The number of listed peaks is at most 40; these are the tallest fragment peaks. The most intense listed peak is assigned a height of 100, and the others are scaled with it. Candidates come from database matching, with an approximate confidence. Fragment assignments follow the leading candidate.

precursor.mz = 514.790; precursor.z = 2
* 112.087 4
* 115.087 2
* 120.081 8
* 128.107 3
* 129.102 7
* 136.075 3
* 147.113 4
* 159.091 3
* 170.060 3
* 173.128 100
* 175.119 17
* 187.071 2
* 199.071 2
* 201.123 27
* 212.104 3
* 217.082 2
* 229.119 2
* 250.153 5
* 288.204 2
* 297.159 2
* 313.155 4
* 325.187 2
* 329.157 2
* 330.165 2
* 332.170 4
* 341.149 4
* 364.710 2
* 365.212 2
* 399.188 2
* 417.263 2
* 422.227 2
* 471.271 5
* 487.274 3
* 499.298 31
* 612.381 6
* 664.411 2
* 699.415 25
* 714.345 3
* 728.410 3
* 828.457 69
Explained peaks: y1 +R (175.119), y2 +L (288.204), y4 +PN (499.298), y4^2+ (250.153), y5 +L (612.381), y6 +S (699.415), y7 +E (828.457), b2 +TV (201.123), b3 +E (330.165), b4-H2O (399.188), a2 (173.128), int(ES-H2O) (199.071), int(PN) (212.104), int(ES) (217.082), int(VE) (229.119), int(LPN) (325.187), imm R-NH3 (112.087)
Peptide call: TVESLPNLR, 0.99
Modifications: none
Calculated monoisotopic mass: 1027.5662 Da
Intensity explained: 80%
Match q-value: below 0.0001
Organism: Homo sapiens
Observed mass: 1027.565 Da
Order taken from the database: T1-V2, P6-N7

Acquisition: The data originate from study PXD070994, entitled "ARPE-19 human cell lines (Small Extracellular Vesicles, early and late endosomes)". The specimen is from Homo sapiens. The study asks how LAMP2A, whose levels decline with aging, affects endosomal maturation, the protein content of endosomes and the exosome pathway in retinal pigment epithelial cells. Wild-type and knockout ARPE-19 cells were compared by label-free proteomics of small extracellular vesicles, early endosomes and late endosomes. Recorded for this sample: strain: ARPE-19; material: late endosomes; genotype: wild type. Cleavage enzyme: trypsin. Recorded on Q Exactive HF.